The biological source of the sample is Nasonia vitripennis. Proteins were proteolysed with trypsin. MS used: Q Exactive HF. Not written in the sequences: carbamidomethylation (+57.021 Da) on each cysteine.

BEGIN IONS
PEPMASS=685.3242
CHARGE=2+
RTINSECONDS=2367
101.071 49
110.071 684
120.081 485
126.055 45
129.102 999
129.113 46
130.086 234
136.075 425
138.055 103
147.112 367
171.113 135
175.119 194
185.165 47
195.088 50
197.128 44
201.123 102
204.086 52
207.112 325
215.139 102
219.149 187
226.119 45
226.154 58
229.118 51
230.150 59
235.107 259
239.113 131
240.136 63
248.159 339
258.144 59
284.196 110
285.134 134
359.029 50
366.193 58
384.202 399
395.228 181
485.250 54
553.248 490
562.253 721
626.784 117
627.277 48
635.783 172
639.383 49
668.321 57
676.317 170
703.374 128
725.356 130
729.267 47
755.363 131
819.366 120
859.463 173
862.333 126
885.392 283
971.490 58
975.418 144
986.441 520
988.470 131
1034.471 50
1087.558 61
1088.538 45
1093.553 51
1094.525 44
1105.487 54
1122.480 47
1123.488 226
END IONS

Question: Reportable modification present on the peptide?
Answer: Modifications to report: none.

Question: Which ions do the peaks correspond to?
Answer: 147.11 -> y_1 | 248.16 -> y_2 | 395.23 -> y_3 | 725.36 -> y_6 | 885.39 -> y_7 | 986.44 -> y_8 | 1123.49 -> y_9 | 562.25 -> y_9²⁺ | 635.78 -> y_10²⁺ | 384.20 -> b_3 | 485.25 -> b_4 | 862.33 -> b_7 | 975.42 -> b_8 | 1122.48 -> b_9 | 129.10 -> y_1-H2O | 130.09 -> y_1-NH3 | 230.15 -> y_2-H2O | 1105.49 -> y_9-H2O | 553.25 -> y_9-H2O²⁺ | 626.78 -> y_10-H2O²⁺ | 366.19 -> b_3-H2O | 219.15 -> a_2 | 676.32 -> precursor-H2O²⁺ | 239.11 -> internal-HT | 285.13 -> internal-FH | 110.07 -> imm H | 120.08 -> imm F

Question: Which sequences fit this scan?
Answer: VFHTCGCIFTK
Estimated probability: 99%

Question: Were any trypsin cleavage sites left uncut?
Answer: No missed cleavages.